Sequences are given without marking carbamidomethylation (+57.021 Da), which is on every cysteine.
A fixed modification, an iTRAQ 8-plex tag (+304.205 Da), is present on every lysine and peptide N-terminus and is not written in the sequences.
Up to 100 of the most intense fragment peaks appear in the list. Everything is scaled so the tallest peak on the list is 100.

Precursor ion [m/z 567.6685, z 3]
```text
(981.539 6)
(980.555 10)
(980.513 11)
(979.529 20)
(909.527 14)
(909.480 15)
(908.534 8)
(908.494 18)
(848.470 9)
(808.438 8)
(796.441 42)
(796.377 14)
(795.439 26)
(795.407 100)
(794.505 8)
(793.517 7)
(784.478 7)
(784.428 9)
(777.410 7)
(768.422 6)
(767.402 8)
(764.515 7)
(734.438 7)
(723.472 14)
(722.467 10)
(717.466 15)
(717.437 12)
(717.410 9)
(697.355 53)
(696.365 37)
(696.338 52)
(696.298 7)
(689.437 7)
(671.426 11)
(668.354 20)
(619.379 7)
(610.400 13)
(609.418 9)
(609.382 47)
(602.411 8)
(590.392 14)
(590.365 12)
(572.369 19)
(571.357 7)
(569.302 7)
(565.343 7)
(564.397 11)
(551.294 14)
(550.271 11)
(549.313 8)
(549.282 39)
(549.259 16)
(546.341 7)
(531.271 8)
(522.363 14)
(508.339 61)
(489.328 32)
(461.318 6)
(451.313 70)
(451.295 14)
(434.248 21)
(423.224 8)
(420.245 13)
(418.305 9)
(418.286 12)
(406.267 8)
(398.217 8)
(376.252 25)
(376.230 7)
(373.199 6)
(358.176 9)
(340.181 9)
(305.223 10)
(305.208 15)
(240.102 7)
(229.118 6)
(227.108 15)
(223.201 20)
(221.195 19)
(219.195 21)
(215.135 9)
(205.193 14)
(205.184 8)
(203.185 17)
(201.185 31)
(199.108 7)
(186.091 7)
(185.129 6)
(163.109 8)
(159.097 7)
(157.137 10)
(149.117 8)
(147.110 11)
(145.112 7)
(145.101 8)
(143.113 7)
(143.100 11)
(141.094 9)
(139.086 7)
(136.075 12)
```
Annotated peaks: 451.313 y1 +K, 508.339 y2 +G, 609.382 y3 +T, 722.467 y4 +I, 793.517 y5 +A, 434.248 b1 +E, 549.282 b2 +D, 696.338 b3 +F, 795.407 b4 +V, 908.494 b5 +L, 979.529 b6 +A, 531.271 b2-H2O, 777.410 b4-H2O, 406.267 a1, 668.354 a3, 305.208 cleaved tag
Leading candidate: EDFVLAITGK [high, 99%]
Theoretical neutral mass: 1699.9970 Da
Backbone bonds with an ion: 9 of 9
Species: Felis catus
Observed mass: 1699.984 Da
Residues the ladder does not order: none

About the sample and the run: The specimen is from Felis catus. Cats were orally infected with Toxoplasma gondii PRU cysts or given PBS, and six organs were harvested on day 7 post-infection. iTRAQ 8-plex proteomics compared infected and control cats in each organ. The enzyme used for digestion was trypsin. The instrument in this experiment was TripleTOF 5600.